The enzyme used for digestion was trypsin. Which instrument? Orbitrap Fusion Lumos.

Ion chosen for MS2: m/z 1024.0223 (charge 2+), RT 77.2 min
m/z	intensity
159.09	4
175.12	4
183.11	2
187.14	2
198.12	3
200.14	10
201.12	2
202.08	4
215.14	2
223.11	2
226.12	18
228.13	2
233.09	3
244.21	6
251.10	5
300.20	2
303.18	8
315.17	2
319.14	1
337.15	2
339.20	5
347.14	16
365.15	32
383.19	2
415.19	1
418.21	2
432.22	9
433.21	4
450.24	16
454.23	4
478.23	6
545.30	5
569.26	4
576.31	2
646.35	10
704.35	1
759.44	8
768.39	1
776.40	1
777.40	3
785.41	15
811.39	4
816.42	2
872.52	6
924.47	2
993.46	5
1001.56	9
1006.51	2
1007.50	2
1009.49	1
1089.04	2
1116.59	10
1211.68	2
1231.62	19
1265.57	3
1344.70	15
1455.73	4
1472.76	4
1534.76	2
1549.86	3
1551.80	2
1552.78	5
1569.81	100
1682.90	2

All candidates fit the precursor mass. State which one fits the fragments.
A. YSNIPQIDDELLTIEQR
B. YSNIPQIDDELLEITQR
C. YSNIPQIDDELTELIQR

Best fit: A
Matched b and y ions by option: 19 for A, 17 for B and 16 for C.

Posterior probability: 99%
What each peak is: 175.12 is y1, 187.14 is internal LT-CO, 198.12 is internal PQ-CO, 200.14 is internal NI-CO, 202.08 is internal SN, 215.14 is internal LT, 223.11 is a2, 226.12 is internal PQ, 228.13 is internal NI, 233.09 is b2-H2O, 251.10 is b2, 303.18 is y2, 315.17 is internal SNI, 337.15 is a3, 339.20 is internal IPQ, 347.14 is b3-H2O, 365.15 is b3, 415.19 is y3-NH3, 432.22 is y3, 450.24 is a4, 454.23 is internal PQID, 478.23 is b4, 545.30 is y4, 569.26 is internal PQIDD, 646.35 is y5, 759.44 is y6, 776.40 is y13-H2O++, 785.41 is y13++, 816.42 is b7, 872.52 is y7, 1001.56 is y8, 1116.59 is y9, 1231.62 is y10, 1344.70 is y11, 1455.73 is y12-NH3, 1472.76 is y12, 1551.80 is y13-H2O, 1552.78 is y13-NH3, 1569.81 is y13, 1682.90 is y14